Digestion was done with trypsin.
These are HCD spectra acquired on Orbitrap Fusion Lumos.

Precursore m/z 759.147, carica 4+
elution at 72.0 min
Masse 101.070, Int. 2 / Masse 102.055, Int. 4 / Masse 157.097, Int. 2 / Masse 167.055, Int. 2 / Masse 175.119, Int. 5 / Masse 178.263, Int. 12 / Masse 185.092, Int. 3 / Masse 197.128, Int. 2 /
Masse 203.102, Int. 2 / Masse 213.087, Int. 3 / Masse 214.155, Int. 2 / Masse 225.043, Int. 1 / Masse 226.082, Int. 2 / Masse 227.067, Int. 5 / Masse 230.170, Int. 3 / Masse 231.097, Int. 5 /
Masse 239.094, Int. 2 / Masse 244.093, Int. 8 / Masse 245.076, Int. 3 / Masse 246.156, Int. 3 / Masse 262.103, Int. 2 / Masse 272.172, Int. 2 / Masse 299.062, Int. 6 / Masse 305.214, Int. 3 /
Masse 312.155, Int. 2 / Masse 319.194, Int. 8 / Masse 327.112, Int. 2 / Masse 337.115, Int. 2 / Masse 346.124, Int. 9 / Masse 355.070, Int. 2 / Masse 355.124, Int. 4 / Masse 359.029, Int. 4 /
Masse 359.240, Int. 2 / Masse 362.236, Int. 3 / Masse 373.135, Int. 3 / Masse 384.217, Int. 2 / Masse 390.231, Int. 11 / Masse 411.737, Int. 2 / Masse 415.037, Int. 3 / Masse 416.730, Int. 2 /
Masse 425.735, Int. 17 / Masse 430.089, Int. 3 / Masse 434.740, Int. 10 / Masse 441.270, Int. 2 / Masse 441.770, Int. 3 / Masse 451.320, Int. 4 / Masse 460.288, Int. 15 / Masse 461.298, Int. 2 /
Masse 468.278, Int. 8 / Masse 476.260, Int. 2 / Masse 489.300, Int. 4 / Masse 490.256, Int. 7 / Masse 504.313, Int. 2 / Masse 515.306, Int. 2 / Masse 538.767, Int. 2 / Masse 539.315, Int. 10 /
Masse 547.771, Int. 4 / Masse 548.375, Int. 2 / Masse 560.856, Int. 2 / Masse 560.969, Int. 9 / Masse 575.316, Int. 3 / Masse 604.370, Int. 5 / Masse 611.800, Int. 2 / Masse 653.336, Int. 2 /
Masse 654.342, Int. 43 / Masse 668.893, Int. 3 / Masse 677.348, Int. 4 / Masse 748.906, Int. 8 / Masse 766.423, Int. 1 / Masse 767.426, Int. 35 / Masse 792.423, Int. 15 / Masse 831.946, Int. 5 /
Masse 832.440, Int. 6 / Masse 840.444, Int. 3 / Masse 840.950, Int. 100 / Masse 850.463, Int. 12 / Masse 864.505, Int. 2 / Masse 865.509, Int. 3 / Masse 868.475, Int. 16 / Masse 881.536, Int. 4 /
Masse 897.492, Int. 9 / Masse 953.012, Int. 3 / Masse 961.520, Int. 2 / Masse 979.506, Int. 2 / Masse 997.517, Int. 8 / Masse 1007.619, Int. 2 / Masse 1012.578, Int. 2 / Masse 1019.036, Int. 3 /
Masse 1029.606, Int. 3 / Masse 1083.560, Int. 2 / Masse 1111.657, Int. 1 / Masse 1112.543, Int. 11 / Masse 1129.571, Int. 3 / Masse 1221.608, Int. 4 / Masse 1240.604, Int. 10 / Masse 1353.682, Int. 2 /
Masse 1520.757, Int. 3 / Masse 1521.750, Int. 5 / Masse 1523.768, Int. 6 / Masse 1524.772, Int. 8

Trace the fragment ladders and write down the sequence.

The neutral mass of the precursor (m/z 759.147, 4+) is 3032.559 Da.

The y series is read from the C-terminus and starts from water plus a proton (19.018):
y1 175.119: +156.101 = R
y2 246.156: +71.037 = A
y3 359.240: +113.084 = L/I
y4 460.288: +101.048 = T
y5 575.316: +115.028 = D
y6 1007.619: +432.303 = K(+304.21)
End of the y ladder to MH+: 2025.95 = a gap, not read here

b ions, from the N-terminus, starting at a proton (1.007):
b1 468.278: +467.271 = Y with the terminal +304.21
b2 539.315: +71.037 = A
b3 654.342: +115.027 = D
b4 767.426: +113.084 = L/I
b5 868.475: +101.049 = T
b6 997.517: +129.042 = E
b7 1112.543: +115.026 = D
b8 1240.604: +128.061 = Q
b9 1353.682: +113.078 = L/I

Given the precursor mass, the b ion at 1353.682 and the y ion at 1007.619 break bonds that are 673.27 apart: a gap, not read here

What the steps support is (tmtpro)-YADLTEDQL[673.27 Da]K(tmtpro)DTLAR; they leave the rest open. Leu and Ile weigh the same, so both are written L.

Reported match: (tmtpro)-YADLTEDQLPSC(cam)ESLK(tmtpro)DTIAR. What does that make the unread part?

PSC(cam)ESL accounts for the 673.27 gap (calc. 673.274).
The whole peptide comes to 3032.562 Da, against 3032.559 measured.

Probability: 0.99
Peak annotations: 175.119 (y1), 246.156 (y2), 359.240 (y3), 460.288 (y4), 575.316 (y5), 1007.619 (y6), 504.313 (y6^2+), 560.856 (y7^2+), 604.370 (y8^2+), 668.893 (y9^2+), 748.906 (y10^2+), 792.423 (y11^2+), 840.950 (y12^2+), 560.969 (y12^3+), 897.492 (y13^2+), 961.520 (y14^2+), 1019.036 (y15^2+), 1083.560 (y16^2+), 468.278 (b1), 539.315 (b2), 654.342 (b3), 767.426 (b4), 868.475 (b5), 997.517 (b6), 1112.543 (b7), 1240.604 (b8), 1353.682 (b9), 831.946 (y12-18^2+), 953.012 (y14-17^2+), 850.463 (b5-18), 979.506 (b6-18), 1520.757 (b11-17), 157.097 (int(PS-28)), 185.092 (int(PS)), 203.102 (int(TE-28)), 213.087 (int(TE-18)), 227.067 (int(ED-18)), 231.097 (int(TE)), 244.093 (int(DQ)), 245.076 (int(ED)), 346.124 (int(TED)), 355.124 (int(EDQ-18)), 373.135 (int(EDQ)), 101.070 (immonium Q), 102.055 (immonium E), 305.214 (intact tag), 832.440 (y12-18^2+ iso1), 1521.750 (b11-17 iso1)